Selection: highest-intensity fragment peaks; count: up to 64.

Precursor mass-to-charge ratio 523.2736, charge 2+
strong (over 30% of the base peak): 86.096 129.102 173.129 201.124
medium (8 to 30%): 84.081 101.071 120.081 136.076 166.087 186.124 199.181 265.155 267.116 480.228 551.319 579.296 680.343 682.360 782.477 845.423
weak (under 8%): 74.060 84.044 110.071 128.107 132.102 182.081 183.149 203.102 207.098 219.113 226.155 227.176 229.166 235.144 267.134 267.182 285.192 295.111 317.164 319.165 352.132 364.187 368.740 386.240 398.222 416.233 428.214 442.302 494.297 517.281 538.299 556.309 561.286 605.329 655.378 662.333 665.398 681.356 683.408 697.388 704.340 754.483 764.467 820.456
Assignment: TVYMGKVTF (99%)
Modified residues: none; Elemental formula: C49H76N10O13S; Theoretical neutral mass: 1044.5314 Da; Mass error: +1.2 ppm; Explained intensity: 60%; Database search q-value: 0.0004; Precursor neutral mass: 1044.533 Da
Peak identities: 166.09 = y1 +F | 267.13 = y2 +T | 494.30 = y4 +KV | 551.32 = y5 +G | 682.36 = y6 +M | 845.42 = y7 +Y | 201.12 = b2 +TV | 364.19 = b3 +Y | 680.34 = b6 +MGK | 662.33 = b6-H2O | 74.06 = a1 | 173.13 = a2 | 186.12 = int. GK | 267.12 = int. YM-CO | 285.19 = int. GKV | 295.11 = int. YM | 317.16 = int. MGK | 352.13 = int. YMG | 386.24 = int. GKVT | 416.23 = int. MGKV | 480.23 = int. YMGK | 84.08 = K-NH3 immonium | 120.08 = F immonium | 136.08 = Y immonium
Likely also present: ILKSPGSVVF, charge 2, m/z 523.82; its peaks: 227.18 = b2 | 265.16 = y2 | 442.30 = b4 | 605.33 = y6 | 683.41 = b7 | 782.48 = b8 | 820.46 = y8

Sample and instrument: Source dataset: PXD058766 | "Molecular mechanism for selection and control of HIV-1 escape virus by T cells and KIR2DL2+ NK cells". Species in the dataset: Homo sapiens and Human immunodeficiency virus 1. The sample: strain: CD4.221-C*12:02; material: B lymphoblastoid cells; treatment: HIV-1 NL4-3 PolV472A infection; genotype: virus Pol V472A mutant; time: 3 days post infection; extract: HLA class I peptides (W6/32 immunoprecipitation); fraction: even fraction pool. Protease digestion: not performed. Acquired on Q Exactive HF.